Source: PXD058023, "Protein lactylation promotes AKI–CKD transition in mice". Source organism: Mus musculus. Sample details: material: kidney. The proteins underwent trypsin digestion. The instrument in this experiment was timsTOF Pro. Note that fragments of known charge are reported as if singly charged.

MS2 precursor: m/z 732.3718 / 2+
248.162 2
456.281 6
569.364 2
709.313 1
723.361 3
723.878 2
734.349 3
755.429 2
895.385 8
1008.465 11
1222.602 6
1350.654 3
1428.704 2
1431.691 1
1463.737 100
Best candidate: LQK(hib)LGEGEGSMTK [90%]
Molecular formula: C61H106N16O23S
Calculated monoisotopic mass: 1462.7337 Da
Error: -3.2 ppm
Explained intensity: 95%
Cleavages seen: 6 of 12
Species: Mus musculus
Observed mass: 1462.729 Da
Explained peaks: y_2 = 248.162, y_7 = 709.313, y_9 = 895.385, y_10 = 1008.465, y_11 = 1222.602, y_12 = 1350.654, b_3 = 456.281, b_4 = 569.364, b_6 = 755.429, p-H2O^2+ = 723.361, p = 1463.737